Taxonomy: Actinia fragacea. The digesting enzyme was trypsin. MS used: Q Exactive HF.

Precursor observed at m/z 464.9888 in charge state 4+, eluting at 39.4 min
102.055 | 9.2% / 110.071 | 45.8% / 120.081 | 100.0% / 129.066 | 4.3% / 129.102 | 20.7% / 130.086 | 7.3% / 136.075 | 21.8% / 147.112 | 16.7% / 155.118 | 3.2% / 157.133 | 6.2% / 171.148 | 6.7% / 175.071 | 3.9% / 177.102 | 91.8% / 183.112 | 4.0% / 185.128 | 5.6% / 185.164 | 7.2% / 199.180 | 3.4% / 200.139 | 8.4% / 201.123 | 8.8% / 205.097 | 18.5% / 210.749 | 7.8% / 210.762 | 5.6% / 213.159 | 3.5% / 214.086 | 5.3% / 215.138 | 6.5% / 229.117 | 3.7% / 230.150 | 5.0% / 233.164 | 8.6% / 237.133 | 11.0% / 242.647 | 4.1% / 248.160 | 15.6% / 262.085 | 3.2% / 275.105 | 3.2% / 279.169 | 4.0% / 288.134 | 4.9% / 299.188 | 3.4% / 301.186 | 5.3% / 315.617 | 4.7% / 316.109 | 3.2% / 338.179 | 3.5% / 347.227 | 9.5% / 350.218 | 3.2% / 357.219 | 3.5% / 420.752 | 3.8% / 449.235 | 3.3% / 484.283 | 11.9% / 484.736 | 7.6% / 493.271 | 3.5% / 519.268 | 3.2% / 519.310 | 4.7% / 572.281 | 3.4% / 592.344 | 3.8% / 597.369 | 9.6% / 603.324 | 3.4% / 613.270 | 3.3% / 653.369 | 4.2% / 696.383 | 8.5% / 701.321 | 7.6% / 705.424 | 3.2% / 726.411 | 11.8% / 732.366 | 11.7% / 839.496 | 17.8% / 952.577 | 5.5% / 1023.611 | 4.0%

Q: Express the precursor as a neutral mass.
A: It comes to 1855.926 Da, via (m/z − 1.00728) × 4.

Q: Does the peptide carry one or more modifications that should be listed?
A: Yes, it has oxidation on M3.

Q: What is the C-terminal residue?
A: K, that is, lysine.

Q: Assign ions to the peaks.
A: imm E = 102.055 | imm H = 110.071 | imm F = 120.081 | y1-H2O = 129.102 | y1-NH3 = 130.086 | y1 = 147.112 | int AI-CO = 157.133 | int SS = 175.071 | a2 = 177.102 | int VT-H2O = 183.112 | int AI = 185.128 | int VT = 201.123 | b2 = 205.097 | y2-H2O = 230.150 | int HV = 237.133 | y4++ = 242.647 | y2 = 248.160 | int M(ox)N = 262.085 | b3-CH4SO = 288.134 | y5++ = 299.188 | int HVT = 338.179 | y3 = 347.227 | int IHV = 350.218 | y4 = 484.283 | int LEIH = 493.271 | y5 = 597.369 | y13++ = 696.383 | y6 = 726.411 | y7 = 839.496 | y8 = 952.577 | y9 = 1023.611

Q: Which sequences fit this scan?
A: GFM(ox)NSSGHAILEIHVTK
Assignment confidence: secure